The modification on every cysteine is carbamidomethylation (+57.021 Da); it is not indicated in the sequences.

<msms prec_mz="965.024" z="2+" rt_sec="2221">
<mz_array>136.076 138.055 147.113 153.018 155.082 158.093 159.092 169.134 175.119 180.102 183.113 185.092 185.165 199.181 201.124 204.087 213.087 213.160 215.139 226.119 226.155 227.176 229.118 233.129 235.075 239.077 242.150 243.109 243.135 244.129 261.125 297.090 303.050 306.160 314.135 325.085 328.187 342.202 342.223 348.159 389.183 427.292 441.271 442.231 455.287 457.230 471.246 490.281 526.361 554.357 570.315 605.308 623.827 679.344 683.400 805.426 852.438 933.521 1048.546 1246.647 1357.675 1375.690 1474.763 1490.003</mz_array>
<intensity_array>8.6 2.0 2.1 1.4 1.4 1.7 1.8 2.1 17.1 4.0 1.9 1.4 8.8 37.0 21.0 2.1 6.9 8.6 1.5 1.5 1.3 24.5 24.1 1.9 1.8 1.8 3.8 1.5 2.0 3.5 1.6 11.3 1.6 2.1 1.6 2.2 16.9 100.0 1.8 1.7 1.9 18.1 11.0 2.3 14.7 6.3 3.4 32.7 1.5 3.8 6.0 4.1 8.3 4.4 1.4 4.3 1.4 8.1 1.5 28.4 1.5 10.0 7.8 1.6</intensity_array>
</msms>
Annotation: 175.12 [y1 +R], 306.16 [y2 +M], 490.28 [y4 +AL], 605.31 [y5 +D], 805.43 [y7 +TV], 933.52 [y8 +K], 1048.55 [y9 +D], 1246.65 [y11 +PT], 623.83 [y11++], 1375.69 [y12 +E], 1474.76 [y13 +V], 227.18 [b2 +LI], 342.20 [b3 +D], 455.29 [b4 +I], 554.36 [b5 +V], 683.40 [b6 +E], 158.09 [y1-NH3], 1357.68 [y12-H2O], 679.34 [y12-H2O++], 199.18 [a2], 427.29 [a4], 526.36 [a5], 183.11 [internal TV-H2O], 185.17 [internal IV-CO], 201.12 [internal TV], 213.16 [internal IV], 229.12 [internal ID], 244.13 [internal DK], 314.14 [internal PTD], 328.19 [internal DIV], 441.27 [internal IDIV], 442.23 [internal PTDK], 457.23 [internal DIVE]
Best hit: LIDIVEPTDKTVDALMR (99%)
PTMs: none | Formula: C84H145N21O28S | Share of listed intensity explained: 84% | Bonds covered: 12 of 16 | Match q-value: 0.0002 | Stretches of unproven order: P7-T8, T11-V12, A14-L15

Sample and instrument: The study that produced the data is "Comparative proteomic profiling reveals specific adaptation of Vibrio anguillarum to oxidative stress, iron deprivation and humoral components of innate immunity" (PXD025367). Source species: Vibrio anguillarum. Cultures in LB with 2% salt (LBs20) at 25°C harvested at several OD600 values or grown in M9va with salmon serum; pellet and secretome separated, bead homogenization, TCA precipitation, trypsin digestion, nanoLC-MS/MS on Ultimate 3000 with Q Exactive. The protease used was trypsin. The instrument in this experiment was Q Exactive; ions were fragmented by HCD.